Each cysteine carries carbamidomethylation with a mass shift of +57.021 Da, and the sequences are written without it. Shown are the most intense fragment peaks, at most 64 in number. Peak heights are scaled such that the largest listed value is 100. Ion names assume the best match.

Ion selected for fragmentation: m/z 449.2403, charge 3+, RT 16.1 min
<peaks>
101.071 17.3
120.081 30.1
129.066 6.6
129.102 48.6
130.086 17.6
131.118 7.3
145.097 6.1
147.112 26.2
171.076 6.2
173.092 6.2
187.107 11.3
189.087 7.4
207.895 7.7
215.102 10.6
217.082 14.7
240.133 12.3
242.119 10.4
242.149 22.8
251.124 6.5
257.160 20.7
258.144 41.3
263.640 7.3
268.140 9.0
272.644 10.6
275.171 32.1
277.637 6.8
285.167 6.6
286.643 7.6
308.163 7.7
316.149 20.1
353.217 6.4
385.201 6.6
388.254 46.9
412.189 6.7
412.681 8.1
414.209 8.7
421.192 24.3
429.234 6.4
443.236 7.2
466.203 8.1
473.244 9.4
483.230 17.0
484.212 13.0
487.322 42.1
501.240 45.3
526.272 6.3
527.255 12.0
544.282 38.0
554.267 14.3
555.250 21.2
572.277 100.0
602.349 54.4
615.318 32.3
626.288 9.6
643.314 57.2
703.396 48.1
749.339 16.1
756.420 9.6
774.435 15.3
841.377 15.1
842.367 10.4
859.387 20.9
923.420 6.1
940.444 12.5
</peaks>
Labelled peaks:
* 147.112 = y1+
* 275.171 = y2+
* 388.254 = y3+
* 487.322 = y4+
* 602.349 = y5+
* 703.396 = y6+
* 774.435 = y7+
* 285.167 = b2+
* 414.209 = b3+
* 501.240 = b4+
* 251.124 = b4++
* 572.277 = b5+
* 286.643 = b5++
* 643.314 = b6+
* 859.387 = b8+
* 129.102 = y1-H2O+
* 130.086 = y1-NH3+
* 257.160 = y2-H2O+
* 258.144 = y2-NH3+
* 756.420 = y7-H2O+
* 268.140 = b2-NH3+
* 483.230 = b4-H2O+
* 484.212 = b4-NH3+
* 242.119 = b4-H2O++
* 554.267 = b5-H2O+
* 555.250 = b5-NH3+
* 277.637 = b5-H2O++
* 626.288 = b6-NH3+
* 841.377 = b8-H2O+
* 842.367 = b8-NH3+
* 421.192 = b8-H2O++
* 940.444 = b9-H2O+
* 101.071 = a1+
* 473.244 = a4+
* 544.282 = a5+
* 615.318 = a6+
* 443.236 = precursor-H2O+++
* 145.097 = AT-CO internal
* 173.092 = AT internal
* 187.107 = DV-CO internal
* 189.087 = ES-CO internal
* 215.102 = DV internal
* 217.082 = ES internal
* 242.149 = LQ internal
* 316.149 = TDV internal
* 429.234 = TDVL internal
Matches:
1. QRESAATDVLQK, 0.99
Modifications: none | Theoretical neutral mass: 1344.6997 Da | Precursor mass error: -0.5 ppm | Share of listed intensity explained: 86% | Cleavages seen: 10 of 11 | Protein: DnaJ homolog subfamily C member 11 (DNAJC11, Q9NVH1) | Residues: 423-434 | Residues whose order the peaks leave open: Q1-R2

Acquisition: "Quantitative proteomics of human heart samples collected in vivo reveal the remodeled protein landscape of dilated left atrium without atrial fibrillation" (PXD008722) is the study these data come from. Derived from Homo sapiens. Conditions of this sample: material: right atrium biopsy; clinical group: mitral valve regurgitation; fraction: 3. Digestion protease: trypsin. The mass spectrometer used was Q Exactive, with HCD as the fragmentation method.